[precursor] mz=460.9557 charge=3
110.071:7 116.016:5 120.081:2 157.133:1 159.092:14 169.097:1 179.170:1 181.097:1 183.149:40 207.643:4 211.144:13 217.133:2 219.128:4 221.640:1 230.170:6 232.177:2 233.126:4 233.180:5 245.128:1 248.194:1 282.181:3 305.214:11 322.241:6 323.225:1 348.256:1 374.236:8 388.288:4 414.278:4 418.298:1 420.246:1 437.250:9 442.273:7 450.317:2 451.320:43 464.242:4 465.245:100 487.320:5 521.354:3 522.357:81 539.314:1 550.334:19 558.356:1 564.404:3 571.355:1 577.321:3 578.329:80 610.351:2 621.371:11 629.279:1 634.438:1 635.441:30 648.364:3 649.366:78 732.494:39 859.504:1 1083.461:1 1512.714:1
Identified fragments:
451.32	y1
732.49	y4
465.25	b1
578.33	b2
649.37	b3
437.25	a1
550.33	a2
621.37	a3
183.15	internal-LP-CO
211.14	internal-LP
282.18	internal-ALP
305.21	cleaved tag
Peptide call: [+304.2071]-C[+57.0215]LAALPK[+304.2071]
Confidence: more likely than not, 75%
Observed mass: 1379.845 Da

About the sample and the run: Derived from Rattus norvegicus. The sample: material: hippocampus; time: aged (70 weeks old at start); tmt mix: ethanol gavage and water gavage rats; fraction: 21. Cleaved with trypsin. MS/MS acquired on Q Exactive HF.